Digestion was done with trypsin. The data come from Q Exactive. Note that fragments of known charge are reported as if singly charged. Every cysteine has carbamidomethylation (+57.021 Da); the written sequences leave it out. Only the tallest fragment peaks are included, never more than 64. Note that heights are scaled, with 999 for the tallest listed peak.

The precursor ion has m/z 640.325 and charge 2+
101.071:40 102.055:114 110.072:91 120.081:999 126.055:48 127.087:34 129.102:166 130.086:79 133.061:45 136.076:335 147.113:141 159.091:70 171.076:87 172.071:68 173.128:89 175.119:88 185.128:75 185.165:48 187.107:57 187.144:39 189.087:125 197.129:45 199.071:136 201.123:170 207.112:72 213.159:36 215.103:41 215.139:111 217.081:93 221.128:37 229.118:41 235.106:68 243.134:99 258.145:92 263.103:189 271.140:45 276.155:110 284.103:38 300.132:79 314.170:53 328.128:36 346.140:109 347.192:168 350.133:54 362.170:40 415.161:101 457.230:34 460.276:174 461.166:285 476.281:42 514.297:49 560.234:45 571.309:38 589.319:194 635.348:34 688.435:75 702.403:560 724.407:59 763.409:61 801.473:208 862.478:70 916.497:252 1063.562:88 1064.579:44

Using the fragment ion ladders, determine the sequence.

Precursor at m/z 640.325 and 2+, hence neutral mass 1278.635 Da.

Beginning at water plus a proton (19.018), read the y ions from the C-terminus:
y1 147.113: +128.095 = K
y2 276.155: +129.042 = E
y3 347.192: +71.037 = A
y4 460.276: +113.084 = L/I
y5 589.319: +129.043 = E
y6 702.403: +113.084 = L/I
y7 801.473: +99.070 = V
y8 916.497: +115.024 = D
y9 1063.562: +147.065 = F
Between the last y ion and the whole peptide (MH+): 216.08 = tentatively D + T, or E + S, order unknown

Sequence with mass gaps: [216.08]FDVLELAEK. Read L as L or I.

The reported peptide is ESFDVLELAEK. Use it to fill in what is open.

216.08: ES, 216.075 by calculation
Its calculated mass is 1278.634 Da, and the precursor gives 1278.635.

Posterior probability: 0.99
Peak labels: 147.113 is y1 | 276.155 is y2 | 347.192 is y3 | 460.276 is y4 | 589.319 is y5 | 702.403 is y6 | 801.473 is y7 | 916.497 is y8 | 1063.562 is y9 | 217.081 is b2 | 129.102 is y1-H2O | 130.086 is y1-NH3 | 258.145 is y2-H2O | 571.309 is y5-H2O | 199.071 is b2-H2O | 346.140 is b3-H2O | 461.166 is b4-H2O | 560.234 is b5-H2O | 102.055 is a1 | 189.087 is a2 | 185.128 is int LA | 185.165 is int VL-CO | 187.107 is int DV-CO | 207.112 is int SF-CO | 213.159 is int VL | 215.103 is int DV | 215.139 is int LE-CO | 235.106 is int SF | 243.134 is int LE | 263.103 is int FD | 314.170 is int ELA | 350.133 is int SFD | 362.170 is int FDV | 457.230 is int DVLE | 120.081 is Imm-F